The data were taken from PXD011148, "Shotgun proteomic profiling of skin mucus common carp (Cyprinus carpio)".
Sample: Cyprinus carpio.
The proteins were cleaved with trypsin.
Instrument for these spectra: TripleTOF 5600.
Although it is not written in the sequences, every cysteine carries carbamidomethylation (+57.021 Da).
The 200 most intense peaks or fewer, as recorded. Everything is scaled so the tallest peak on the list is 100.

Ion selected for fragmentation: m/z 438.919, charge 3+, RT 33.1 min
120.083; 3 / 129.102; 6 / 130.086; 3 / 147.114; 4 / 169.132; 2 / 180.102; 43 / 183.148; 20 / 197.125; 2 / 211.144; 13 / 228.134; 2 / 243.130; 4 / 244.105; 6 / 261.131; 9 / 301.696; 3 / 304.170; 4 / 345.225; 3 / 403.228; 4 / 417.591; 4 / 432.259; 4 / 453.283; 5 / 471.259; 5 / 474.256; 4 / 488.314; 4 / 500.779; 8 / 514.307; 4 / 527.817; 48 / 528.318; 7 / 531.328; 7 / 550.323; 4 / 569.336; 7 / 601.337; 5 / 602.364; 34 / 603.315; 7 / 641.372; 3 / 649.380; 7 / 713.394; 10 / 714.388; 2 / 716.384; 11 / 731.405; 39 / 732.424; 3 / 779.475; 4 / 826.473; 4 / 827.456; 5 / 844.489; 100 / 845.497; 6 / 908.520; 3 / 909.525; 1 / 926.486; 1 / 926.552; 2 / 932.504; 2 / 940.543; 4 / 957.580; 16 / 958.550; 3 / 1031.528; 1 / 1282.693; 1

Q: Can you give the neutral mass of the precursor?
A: A neutral mass of 1313.735 Da follows from (m/z − 1.00728) × 3.

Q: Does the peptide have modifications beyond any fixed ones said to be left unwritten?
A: Yes, it is modified: oxidation on M2.

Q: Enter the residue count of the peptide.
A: Residue count: 11.

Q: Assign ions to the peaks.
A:
129.102	y1-18
130.086	y1-17
147.114	y1
183.148	int PI-28
211.144	int PI
261.131	b2
417.591	precursor-64^3+
432.259	y3
471.259	b4
514.307	y4-17
527.817	y9^2+
528.318	y9^2+ 13C
531.328	y4
569.336	y10-64^2+
601.337	y10^2+
602.364	y5
713.394	b6
714.388	y6-17
731.405	y6
826.473	y7-18
827.456	y7-17
844.489	y7
845.497	y7 13C
940.543	y8-17
957.580	y8

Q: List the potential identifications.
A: {"LM[Oxidation]PILEAVREK": 0.99}